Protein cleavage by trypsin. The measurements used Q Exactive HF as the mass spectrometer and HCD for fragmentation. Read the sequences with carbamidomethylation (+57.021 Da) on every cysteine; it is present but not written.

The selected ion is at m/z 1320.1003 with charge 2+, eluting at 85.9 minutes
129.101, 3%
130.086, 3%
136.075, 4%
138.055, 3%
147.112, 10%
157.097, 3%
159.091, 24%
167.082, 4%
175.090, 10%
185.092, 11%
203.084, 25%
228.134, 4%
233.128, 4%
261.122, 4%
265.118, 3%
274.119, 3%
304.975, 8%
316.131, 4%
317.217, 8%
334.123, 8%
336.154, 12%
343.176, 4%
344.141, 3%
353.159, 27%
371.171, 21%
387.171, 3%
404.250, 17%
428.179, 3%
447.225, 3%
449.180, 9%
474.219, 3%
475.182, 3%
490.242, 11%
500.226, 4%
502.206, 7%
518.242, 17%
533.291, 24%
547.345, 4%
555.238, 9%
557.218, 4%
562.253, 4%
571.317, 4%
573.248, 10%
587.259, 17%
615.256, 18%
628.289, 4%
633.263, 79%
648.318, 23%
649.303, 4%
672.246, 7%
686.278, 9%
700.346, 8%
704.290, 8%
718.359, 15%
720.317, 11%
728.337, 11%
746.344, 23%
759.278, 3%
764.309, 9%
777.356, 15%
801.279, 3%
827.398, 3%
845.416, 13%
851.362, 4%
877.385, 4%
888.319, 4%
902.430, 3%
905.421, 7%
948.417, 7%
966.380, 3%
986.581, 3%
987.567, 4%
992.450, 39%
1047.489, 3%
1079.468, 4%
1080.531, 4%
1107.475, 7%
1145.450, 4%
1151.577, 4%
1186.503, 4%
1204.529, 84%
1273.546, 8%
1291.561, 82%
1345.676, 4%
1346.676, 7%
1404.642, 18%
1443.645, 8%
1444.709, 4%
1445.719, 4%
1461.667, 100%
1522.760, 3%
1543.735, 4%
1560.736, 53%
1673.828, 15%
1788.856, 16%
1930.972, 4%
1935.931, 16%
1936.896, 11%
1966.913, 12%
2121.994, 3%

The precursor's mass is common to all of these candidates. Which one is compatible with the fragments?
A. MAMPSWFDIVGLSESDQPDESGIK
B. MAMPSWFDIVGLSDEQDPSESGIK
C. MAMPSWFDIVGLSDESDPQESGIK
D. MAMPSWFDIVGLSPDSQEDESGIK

Candidate D, MAMPSWFDIVGLSPDSQEDESGIK. Matching the b and y ions to the spectrum gives 20 for A, 19 for B, 19 for C and 24 for D.

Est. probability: 0.99
Ions assigned: [(129.101, "y1-H2O"), (130.086, "y1-NH3"), (147.112, "y1"), (157.097, "internal VG"), (159.091, "imm. W"), (167.082, "internal PS-H2O"), (175.090, "a2"), (185.092, "internal PS"), (203.084, "b2"), (274.119, "internal SW"), (316.131, "internal MPS"), (317.217, "y3"), (334.123, "b3"), (353.159, "internal PSW-H2O"), (371.171, "internal PSW"), (387.171, "internal AMPS"), (404.250, "y4"), (428.179, "internal PDSQ"), (449.180, "internal WFD"), (518.242, "internal PSWF"), (533.291, "y5"), (557.218, "internal PDSQE"), (633.263, "internal PSWFD"), (648.318, "y6"), (672.246, "internal PDSQED"), (686.278, "b6-H2O"), (704.290, "b6"), (746.344, "internal PSWFDI"), (777.356, "y7"), (851.362, "b7"), (905.421, "y8"), (966.380, "b8"), (992.450, "y9"), (1079.468, "b9"), (1107.475, "y10"), (1204.529, "y11"), (1273.546, "y12-H2O"), (1291.561, "y12"), (1404.642, "y13"), (1443.645, "y14-H2O"), (1461.667, "y14"), (1560.736, "y15"), (1673.828, "y16"), (1788.856, "y17"), (1935.931, "y18"), (2121.994, "y19")]